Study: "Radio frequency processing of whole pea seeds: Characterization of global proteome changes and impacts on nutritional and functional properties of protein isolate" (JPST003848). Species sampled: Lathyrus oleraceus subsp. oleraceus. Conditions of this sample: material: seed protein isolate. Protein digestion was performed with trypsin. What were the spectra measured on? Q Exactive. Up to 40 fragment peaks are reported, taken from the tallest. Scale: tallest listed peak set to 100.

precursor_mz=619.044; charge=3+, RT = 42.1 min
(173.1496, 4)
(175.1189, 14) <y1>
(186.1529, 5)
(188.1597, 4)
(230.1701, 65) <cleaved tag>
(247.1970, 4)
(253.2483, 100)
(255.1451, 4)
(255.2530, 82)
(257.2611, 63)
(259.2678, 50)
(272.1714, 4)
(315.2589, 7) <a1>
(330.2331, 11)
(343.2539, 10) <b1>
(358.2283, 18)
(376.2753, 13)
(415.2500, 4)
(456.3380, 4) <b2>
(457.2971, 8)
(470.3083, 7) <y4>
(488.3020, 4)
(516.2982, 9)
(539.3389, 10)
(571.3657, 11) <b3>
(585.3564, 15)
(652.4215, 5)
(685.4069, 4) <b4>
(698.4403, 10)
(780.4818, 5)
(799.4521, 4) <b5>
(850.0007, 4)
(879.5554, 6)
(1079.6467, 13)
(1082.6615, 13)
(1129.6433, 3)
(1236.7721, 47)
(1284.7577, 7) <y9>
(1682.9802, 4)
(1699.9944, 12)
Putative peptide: [TMT6plex]-ILDNNTQK[TMT6plex]PVVR (fairly high)
Mods: a TMT 6/10/11-plex tag on the N-terminus and a TMT 6/10/11-plex tag on K8
Elemental formula: C76[13C]8H145N21[15N]2O23
Intensity explained: 20%
Protein's organism: Pisum sativum
Measured neutral mass: 1854.110 Da